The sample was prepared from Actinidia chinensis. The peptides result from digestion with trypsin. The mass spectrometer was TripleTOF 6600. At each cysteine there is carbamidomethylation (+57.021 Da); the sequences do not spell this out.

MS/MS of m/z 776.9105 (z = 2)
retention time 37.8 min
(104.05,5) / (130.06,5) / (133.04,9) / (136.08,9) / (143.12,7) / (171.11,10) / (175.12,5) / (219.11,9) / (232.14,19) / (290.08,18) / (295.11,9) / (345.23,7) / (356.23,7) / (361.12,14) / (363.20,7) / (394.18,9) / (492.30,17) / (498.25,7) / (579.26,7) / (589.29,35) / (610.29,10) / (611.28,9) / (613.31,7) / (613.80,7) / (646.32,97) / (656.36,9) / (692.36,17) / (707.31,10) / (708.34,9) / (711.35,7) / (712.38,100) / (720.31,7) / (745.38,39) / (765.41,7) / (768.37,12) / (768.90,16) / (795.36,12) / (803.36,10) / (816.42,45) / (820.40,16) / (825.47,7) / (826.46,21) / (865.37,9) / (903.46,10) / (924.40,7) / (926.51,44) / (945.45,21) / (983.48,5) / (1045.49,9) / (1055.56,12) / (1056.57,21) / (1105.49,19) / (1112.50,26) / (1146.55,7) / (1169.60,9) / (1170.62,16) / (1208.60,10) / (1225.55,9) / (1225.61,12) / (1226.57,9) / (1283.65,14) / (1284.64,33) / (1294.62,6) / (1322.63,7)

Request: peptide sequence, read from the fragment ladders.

Neutral mass 1551.806 Da (precursor m/z 776.9105, 2+).

y ladder, read from the C-terminal end, beginning with water plus a proton (19.018):
y1 175.12: +156.10 = R
y2 232.14: +57.02 = G
y3 345.23: +113.09 = L/I
y4 492.30: +147.07 = F
y6 712.38: +220.08 = a mass that would fit G + Y
y7 825.47: +113.09 = L/I
y8 926.51: +101.04 = T
y9 1055.56: +129.05 = E
y10 1169.60: +114.04 = N
y11 1283.65: +114.05 = N
Going from the last y ion to the whole peptide (MH+): 269.16 = an unassigned stretch

The b ladder begins at 1.007 (a proton) and is read from the N-terminus:
b2 171.11: +170.10 = a mass that would fit A + V, or G + L/I
b? 1208.60: +1037.49 = an unassigned stretch
Difference between MH+ less water and the last b ion: 326.20 = an unassigned stretch

Given the precursor mass, the b ion at 171.11 and the y ion at 1283.65 break bonds that are 99.06 apart: V

Sequence with mass gaps: <170.10>VNNETL<220.08>FLGR. Any L could be I.

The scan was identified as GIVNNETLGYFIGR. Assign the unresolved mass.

170.10 Da is GI, whose residues add up to 170.106.
220.08 Da is GY, whose residues add up to 220.085.
The whole peptide comes to 1551.805 Da, against 1551.806 measured.

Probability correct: 99%
Assigned peaks: 175.12 is y1, 232.14 is y2, 345.23 is y3, 492.30 is y4, 712.38 is y6, 825.47 is y7, 926.51 is y8, 1055.56 is y9, 1169.60 is y10, 1283.65 is y11, 171.11 is b2, 1208.60 is b11, 610.29 is b6-NH3, 143.12 is a2, 136.08 is Y immonium